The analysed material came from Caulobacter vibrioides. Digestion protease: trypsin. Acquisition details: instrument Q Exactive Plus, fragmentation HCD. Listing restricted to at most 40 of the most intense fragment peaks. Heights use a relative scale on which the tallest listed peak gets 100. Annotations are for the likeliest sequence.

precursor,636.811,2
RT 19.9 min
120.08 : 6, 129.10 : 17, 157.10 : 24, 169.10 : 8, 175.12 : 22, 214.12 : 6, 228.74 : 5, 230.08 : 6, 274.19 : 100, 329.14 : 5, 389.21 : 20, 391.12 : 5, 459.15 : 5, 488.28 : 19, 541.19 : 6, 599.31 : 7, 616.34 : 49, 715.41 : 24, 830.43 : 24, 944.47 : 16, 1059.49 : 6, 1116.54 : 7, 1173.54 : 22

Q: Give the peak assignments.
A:
| m/z | ion |
|---|---|
| 274.19 | y(2) |
| 616.34 | y(5) |
| 830.43 | y(7) |
| 715.41 | y(6) |
| 157.10 | b(2) |
| 1173.54 | y(11) |
| 175.12 | y(1) |
| 389.21 | y(3) |
| 488.28 | y(4) |
| 129.10 | a(2) |
| 944.47 | y(8) |
| 1116.54 | y(10) |
| 599.31 | y(5)-NH3 |
| 214.12 | b(3) |
| 230.08 | internal DN |
| 1059.49 | y(9) |
| 541.19 | b(6)-NH3 |
| 329.14 | b(4) |

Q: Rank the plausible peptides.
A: VGGDNDVQVDVR [very strong, 99%]